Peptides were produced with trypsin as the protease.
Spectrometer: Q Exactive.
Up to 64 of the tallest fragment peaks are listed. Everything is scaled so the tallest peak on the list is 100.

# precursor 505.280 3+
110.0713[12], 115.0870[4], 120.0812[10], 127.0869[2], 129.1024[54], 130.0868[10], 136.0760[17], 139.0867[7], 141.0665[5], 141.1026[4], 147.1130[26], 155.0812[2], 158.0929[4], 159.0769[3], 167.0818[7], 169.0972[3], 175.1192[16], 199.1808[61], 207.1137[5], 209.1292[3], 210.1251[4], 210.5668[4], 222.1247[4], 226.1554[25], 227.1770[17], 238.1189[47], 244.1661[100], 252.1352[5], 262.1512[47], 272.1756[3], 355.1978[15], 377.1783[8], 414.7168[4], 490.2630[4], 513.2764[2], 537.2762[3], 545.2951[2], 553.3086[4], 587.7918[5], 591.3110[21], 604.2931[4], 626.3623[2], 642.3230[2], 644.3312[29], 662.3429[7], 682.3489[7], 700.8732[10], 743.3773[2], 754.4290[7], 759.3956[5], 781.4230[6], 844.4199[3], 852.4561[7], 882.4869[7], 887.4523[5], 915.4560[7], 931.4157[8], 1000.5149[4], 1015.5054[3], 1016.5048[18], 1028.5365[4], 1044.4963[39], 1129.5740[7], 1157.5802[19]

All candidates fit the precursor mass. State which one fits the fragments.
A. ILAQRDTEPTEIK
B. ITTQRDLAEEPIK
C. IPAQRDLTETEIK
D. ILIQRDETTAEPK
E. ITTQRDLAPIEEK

Option D: ILIQRDETTAEPK.

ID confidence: very strong
Labelled peaks: 129.1024 [y1-H2O], 130.0868 [y1-NH3], 147.1130 [y1], 199.1808 [a2], 226.1554 [y2-H2O], 227.1770 [b2], 244.1661 [y2], 355.1978 [y3-H2O], 513.2764 [internal-IQRD], 545.2951 [y5], 587.7918 [y10^2+], 644.3312 [y11^2+], 700.8732 [y12^2+]